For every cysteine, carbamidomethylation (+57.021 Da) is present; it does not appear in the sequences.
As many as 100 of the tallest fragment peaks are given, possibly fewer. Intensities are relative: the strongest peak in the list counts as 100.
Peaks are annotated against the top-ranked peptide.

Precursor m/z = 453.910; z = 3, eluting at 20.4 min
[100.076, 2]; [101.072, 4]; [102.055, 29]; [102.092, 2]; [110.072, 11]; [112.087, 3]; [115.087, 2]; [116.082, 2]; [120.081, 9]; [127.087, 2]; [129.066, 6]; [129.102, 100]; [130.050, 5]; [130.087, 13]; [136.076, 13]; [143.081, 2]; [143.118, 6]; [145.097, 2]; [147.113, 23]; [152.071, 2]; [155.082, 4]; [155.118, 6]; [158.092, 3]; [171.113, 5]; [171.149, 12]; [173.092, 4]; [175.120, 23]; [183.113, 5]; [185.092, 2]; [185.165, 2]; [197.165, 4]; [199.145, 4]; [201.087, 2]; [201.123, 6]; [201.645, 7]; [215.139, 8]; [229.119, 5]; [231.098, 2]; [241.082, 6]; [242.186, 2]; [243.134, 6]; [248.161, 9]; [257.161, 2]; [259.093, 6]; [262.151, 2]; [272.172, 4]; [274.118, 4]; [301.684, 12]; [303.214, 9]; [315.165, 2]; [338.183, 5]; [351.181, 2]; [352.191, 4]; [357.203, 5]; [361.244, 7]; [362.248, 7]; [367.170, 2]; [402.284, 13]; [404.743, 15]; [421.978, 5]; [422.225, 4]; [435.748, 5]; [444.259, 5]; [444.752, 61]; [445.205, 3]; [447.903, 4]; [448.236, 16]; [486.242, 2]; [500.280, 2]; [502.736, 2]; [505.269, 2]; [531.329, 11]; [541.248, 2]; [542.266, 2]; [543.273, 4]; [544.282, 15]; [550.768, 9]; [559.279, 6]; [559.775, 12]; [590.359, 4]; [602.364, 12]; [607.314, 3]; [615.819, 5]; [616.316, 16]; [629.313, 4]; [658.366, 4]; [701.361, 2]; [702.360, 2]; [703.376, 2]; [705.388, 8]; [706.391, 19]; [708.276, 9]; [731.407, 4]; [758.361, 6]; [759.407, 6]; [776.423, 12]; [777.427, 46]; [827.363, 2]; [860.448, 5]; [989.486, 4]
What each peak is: immonium E 102.055, immonium R-NH3 112.087, y1-NH3 158.092, y1 175.120, y3++ 201.645, b2 242.186, y4-H2O++ 257.161, y5++ 301.684, y2 303.214, b5++ 315.165, y6-H2O++ 357.203, y3 402.284, precursor-H2O+++ 447.903, precursor-NH3+++ 448.236, y8-H2O++ 486.242, b4 500.280, y4 531.329, y9-H2O++ 550.768, y9++ 559.775, y5 602.364, y10-H2O++ 607.314, y10++ 616.316, b5 629.313, y6 731.407, b6 758.361, y7 860.448, y8 989.486
Peptide candidates:
  KLEEEEAEVKR: firm
Elemental formula: C57H98N16O22 | Monoisotopic mass: 1358.7042 Da | Backbone bonds with an ion: 10 of 10 | From protein: Bromodomain-containing protein 8 (BRD8, Q9H0E9) | Location: 150-160 | Measured neutral mass: 1358.708 Da | Order not fixed by the main ion series: none

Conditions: The specimen is from Homo sapiens. Recorded for this sample: strain: HEK293T; medium: DMEM with 10% fetal calf serum and 2 mM glutamine; method: Q Exactive, HCD, label-free. Proteins were subjected to digestion with trypsin. Fragmented using HCD.